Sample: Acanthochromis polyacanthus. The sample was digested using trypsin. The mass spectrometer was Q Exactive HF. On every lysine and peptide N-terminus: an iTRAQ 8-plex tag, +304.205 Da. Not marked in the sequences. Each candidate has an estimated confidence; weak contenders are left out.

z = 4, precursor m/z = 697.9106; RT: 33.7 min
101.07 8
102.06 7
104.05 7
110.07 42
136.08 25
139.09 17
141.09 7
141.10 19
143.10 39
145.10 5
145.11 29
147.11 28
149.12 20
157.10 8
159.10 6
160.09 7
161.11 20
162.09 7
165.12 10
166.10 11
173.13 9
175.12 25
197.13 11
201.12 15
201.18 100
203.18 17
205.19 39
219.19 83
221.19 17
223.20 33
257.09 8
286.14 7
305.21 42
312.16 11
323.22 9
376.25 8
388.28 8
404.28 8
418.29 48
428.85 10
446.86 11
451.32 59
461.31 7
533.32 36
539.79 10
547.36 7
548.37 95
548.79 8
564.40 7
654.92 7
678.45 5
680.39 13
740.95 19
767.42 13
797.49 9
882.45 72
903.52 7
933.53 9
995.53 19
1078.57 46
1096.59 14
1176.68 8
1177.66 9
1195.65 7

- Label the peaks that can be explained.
  y1 +K: 451.32
y2 +P: 548.37
y6++: 654.92
y8++ +GD: 740.95
y9++ +L: 797.49
b1 +I: 418.29
b2 +D: 533.32
b3 +F: 680.39
b4 +S: 767.42
b5 +D: 882.45
b6 +I: 995.53
b7 +T: 1096.59
b8 +V: 1195.65
b7-H2O: 1078.57
internal LGD: 286.14
tag ion: 305.21

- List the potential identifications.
  - IDFSDITVLGDINTKPK	99%

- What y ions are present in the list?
  y1, y2, y6, y8 and y9.

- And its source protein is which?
  Solute carrier family 12 member 2 (A0A3Q1GC36), residues 1005 to 1021.

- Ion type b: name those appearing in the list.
  b1, b2, b3, b4, b5, b6, b7 and b8.